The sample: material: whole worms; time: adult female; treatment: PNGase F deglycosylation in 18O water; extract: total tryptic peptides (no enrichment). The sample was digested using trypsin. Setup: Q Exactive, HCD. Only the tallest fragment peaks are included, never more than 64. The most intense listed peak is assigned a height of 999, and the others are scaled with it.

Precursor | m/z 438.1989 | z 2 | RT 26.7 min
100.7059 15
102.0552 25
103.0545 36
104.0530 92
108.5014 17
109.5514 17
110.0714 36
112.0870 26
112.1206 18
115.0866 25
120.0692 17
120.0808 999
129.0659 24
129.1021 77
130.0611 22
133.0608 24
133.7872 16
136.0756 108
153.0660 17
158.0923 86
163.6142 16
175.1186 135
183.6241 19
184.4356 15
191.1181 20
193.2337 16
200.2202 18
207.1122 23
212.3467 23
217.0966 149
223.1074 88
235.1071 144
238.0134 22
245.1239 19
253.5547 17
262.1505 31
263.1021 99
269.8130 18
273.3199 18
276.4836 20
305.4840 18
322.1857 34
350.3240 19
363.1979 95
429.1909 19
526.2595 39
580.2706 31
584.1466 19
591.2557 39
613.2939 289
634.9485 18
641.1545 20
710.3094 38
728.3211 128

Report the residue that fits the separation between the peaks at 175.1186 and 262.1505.
Spacing 87.0319 -> serine (S), residue mass 87.0320.

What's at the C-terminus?
R, arginine.

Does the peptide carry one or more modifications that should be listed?
Negative.

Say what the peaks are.
- y1, 175.1186
- y2, 262.1505
- y3, 363.1979
- y4, 526.2595
- y5, 613.2939
- y6, 728.3211
- b2, 263.1021
- y1-NH3, 158.0923
- y2-NH3, 245.1239
- y6-H2O, 710.3094
- a2, 235.1071
- parent-H2O^2, 429.1909
- immonium R-NH3, 112.0870
- immonium F, 120.0808
- immonium Y, 136.0756

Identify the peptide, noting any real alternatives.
{"FDSYTSR": 0.99}

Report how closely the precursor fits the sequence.
+1.3 ppm, based on a calculated m/z of 438.1983.